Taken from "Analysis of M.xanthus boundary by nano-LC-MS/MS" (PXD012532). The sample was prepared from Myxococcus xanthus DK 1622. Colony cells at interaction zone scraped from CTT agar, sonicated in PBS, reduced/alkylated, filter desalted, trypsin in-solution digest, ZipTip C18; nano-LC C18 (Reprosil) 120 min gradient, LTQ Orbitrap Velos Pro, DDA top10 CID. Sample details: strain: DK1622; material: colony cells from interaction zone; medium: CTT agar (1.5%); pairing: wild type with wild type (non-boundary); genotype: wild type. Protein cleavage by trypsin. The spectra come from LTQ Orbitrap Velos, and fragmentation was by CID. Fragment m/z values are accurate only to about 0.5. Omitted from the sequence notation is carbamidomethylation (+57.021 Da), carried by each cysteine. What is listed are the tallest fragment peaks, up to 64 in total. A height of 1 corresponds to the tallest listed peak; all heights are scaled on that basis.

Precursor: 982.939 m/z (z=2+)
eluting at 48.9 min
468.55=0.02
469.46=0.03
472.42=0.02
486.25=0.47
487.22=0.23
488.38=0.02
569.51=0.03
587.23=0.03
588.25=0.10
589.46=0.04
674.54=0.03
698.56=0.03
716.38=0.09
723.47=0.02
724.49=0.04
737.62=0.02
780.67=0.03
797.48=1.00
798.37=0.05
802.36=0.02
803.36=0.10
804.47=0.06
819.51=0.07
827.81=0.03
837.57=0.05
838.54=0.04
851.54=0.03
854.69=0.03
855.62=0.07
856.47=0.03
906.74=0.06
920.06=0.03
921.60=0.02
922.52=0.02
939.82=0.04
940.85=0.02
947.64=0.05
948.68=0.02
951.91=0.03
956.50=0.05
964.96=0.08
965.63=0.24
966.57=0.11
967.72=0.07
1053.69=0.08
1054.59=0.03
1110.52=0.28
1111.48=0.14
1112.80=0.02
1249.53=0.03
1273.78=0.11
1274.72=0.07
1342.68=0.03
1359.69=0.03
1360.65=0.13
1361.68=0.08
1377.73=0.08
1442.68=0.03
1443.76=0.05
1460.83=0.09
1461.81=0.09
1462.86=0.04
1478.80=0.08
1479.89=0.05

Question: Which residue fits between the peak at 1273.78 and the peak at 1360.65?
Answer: A difference of 86.87 is observed; it matches serine (S), residue mass 87.03.

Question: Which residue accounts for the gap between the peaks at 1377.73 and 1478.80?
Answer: The step is 101.07; threonine (T) has residue mass 101.05 and matches it.

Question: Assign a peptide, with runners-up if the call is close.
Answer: {"ISDSTTSYGSYSGATPNEK": "99%"}

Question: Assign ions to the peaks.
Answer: b5-H2O 486.25 | b6-H2O 587.23 | y5 588.25 | b7-H2O 674.54 | y7-H2O 698.56 | y7 716.38 | y8 803.36 | y8 isotope 804.47 | b8-H2O 837.57 | b8-H2O isotope 838.54 | b8 855.62 | b8 isotope 856.47 | y10 1053.69 | y10 isotope 1054.59 | y11 1110.52 | y11 isotope 1111.48 | b12 1249.53 | y12 1273.78 | y12 isotope 1274.72 | y13-H2O 1342.68 | b14-H2O 1359.69 | y13 1360.65 | y13 isotope 1361.68 | b14 1377.73 | y14-H2O 1443.76 | b15-H2O 1460.83 | b15 1478.80 | b15 isotope 1479.89

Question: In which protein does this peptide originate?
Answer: Deoxyhypusine synthase family protein (MXAN_1678, Q1DBP3), residues 273 to 291.